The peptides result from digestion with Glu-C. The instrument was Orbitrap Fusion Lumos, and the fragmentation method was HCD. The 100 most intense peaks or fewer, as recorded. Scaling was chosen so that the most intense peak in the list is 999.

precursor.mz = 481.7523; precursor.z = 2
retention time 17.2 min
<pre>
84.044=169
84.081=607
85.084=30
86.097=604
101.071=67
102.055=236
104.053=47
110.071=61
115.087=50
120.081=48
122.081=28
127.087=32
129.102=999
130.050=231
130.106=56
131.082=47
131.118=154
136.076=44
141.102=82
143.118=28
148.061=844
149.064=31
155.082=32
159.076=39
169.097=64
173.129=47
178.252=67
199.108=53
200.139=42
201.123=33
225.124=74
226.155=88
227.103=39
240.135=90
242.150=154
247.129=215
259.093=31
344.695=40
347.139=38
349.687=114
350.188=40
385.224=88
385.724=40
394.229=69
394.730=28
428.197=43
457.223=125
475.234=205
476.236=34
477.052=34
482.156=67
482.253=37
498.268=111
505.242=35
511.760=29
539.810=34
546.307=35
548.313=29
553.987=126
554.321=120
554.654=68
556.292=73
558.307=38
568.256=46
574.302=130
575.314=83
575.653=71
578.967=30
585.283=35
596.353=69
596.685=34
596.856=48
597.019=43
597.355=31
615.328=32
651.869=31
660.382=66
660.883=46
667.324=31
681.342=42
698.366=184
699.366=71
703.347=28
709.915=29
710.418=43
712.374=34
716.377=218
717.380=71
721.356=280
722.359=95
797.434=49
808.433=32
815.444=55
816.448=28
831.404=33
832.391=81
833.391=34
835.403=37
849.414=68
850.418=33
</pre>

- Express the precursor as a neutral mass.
  Neutral mass: 961.490 Da; formula: (m/z − 1.00728) × 2.

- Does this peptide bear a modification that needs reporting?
  No.

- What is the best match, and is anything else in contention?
  LQKGMGTVE (almost certain, 99%)

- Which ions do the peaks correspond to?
  84.044 immonium E-H2O, 84.081 immonium K-NH3, 85.084 immonium K-NH3 13C, 86.097 immonium L/I, 101.071 immonium Q, 102.055 immonium E, 104.053 immonium M, 130.050 y1-H2O, 148.061 y1, 149.064 y1 13C, 225.124 b2-NH3, 242.150 b2, 247.129 y2, 347.139 int(GMGT), 349.687 b7-H2O++, 350.188 b7-H2O++ 13C, 558.307 b5, 615.328 b6, 698.366 b7-H2O, 699.366 b7-H2O 13C, 703.347 y7-H2O, 716.377 b7, 717.380 b7 13C, 721.356 y7, 722.359 y7 13C, 797.434 b8-H2O, 815.444 b8, 816.448 b8 13C, 831.404 y8-H2O, 832.391 y8-NH3, 833.391 y8-NH3 13C, 849.414 y8, 850.418 y8 13C

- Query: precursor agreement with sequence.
  The calculated m/z comes out at 481.7524, for an error of -0.2 ppm.

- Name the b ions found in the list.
  b2, b5, b6, b7 and b8.

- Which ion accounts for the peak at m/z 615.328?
  That peak, m/z 615.328, is b6: the first 6 residues (LQKGMG), charge 1+.